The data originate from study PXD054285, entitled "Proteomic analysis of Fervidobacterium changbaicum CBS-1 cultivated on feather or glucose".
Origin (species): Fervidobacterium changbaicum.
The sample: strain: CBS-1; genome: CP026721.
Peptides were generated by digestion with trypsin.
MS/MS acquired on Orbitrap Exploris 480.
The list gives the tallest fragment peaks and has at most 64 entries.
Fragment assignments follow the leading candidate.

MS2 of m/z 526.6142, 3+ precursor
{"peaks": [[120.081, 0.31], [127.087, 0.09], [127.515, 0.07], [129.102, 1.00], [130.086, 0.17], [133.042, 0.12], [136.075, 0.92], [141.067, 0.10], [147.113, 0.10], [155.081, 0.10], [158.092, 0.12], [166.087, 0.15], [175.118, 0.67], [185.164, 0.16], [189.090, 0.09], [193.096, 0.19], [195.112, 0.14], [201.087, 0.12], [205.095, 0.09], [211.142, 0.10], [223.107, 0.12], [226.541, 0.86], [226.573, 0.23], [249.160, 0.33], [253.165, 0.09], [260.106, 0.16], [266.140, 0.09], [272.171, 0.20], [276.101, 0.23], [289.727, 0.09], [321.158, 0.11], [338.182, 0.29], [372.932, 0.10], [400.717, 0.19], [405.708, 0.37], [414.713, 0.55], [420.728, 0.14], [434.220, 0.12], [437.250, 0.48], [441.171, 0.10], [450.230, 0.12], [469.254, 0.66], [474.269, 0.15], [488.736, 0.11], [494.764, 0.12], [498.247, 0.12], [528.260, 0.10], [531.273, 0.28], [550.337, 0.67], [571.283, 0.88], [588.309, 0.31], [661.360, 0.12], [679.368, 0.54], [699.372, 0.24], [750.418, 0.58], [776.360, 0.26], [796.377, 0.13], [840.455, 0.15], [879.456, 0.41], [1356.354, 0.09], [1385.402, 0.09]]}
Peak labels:
- imm Y, 136.075
- b5, 571.283
- y1, 175.118
- y4, 550.337
- y6, 750.418
- b7^2+, 414.713
- y5, 679.368
- y3, 437.250
- y7, 879.456
- b7-H2O^2+, 405.708
- y2, 338.182
- b6, 699.372
- internal-EA, 201.087
- b8^2+, 450.230
- y5-H2O, 661.360
- y1-NH3, 158.092
- y2-NH3, 321.158
- b2-NH3^2+, 127.087
- b2-NH3, 253.165
Proposed peptide: IREGDKEAELVYR, very strong
PTMs: none
Monoisotopic mass: 1576.8209 Da
Error: -0.1 ppm
Matched intensity: 47%
Backbone bonds with an ion: 8 of 12
Protein match: Probable butyrate kinase (buk, A0ABX5QPX2)
Taxon: Fervidobacterium changbaicum
Precursor neutral mass: 1576.821 Da